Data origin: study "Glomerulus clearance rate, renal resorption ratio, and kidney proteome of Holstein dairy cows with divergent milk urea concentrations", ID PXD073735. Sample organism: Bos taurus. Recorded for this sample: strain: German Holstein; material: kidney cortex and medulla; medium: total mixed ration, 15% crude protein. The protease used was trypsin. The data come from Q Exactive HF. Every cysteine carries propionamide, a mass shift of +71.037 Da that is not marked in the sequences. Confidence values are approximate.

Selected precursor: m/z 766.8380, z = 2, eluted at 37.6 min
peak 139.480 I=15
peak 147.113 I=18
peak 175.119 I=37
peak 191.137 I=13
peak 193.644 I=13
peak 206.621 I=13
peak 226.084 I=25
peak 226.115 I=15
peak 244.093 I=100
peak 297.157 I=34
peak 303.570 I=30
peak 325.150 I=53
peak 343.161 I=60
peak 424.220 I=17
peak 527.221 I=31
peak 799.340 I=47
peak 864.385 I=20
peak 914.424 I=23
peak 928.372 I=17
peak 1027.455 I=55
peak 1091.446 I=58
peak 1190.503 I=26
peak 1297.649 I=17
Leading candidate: ENVVYEADM[+15.9949]QYR
Posterior probability: 99%
Other possibilities: none
Molecular formula: C65H97N17O24S
Monoisotopic mass: 1531.6613 Da
Intensity explained: 60%
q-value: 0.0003
Source protein: Integrin alpha-1 (ITGA1, F1MMN6)
Measured neutral mass: 1531.661 Da
Identified fragments: y1 at 175.119, b2-18 at 226.084, b2 at 244.093, b3-18 at 325.150, b3 at 343.161, b4-18 at 424.220, y6 at 799.340, y7-64 at 864.385, y8 at 1091.446, y9 at 1190.503